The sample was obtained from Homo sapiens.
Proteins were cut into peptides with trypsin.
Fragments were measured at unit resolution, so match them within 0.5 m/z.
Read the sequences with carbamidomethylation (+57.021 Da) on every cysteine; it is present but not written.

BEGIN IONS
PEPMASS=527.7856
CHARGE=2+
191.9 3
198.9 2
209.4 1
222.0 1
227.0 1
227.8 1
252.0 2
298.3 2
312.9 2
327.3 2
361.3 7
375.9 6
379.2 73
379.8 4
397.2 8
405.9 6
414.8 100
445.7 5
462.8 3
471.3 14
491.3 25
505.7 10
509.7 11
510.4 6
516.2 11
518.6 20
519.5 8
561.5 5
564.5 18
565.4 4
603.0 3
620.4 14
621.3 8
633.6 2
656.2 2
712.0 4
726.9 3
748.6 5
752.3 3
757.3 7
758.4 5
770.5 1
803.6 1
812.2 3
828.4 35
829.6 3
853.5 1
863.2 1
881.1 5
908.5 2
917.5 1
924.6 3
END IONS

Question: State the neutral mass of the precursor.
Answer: Subtract 1.00728 from the m/z and multiply the result by 2: 1053.557 Da.

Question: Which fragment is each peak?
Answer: 379.2 (y6 2+); 414.8 (y7 2+); 471.3 (y8 2+); 491.3 (y4); 518.6 (prec-H2O 2+); 564.5 (b5); 565.4 (b5 13C); 620.4 (y5); 752.3 (b7); 757.3 (y6); 828.4 (y7)

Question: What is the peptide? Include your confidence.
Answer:
* LLAHESTQR [99%]

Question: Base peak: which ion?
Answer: The peak at m/z 414.8 is assigned to y7 2+, which represents the last 7 residues (AHESTQR), charge 2+.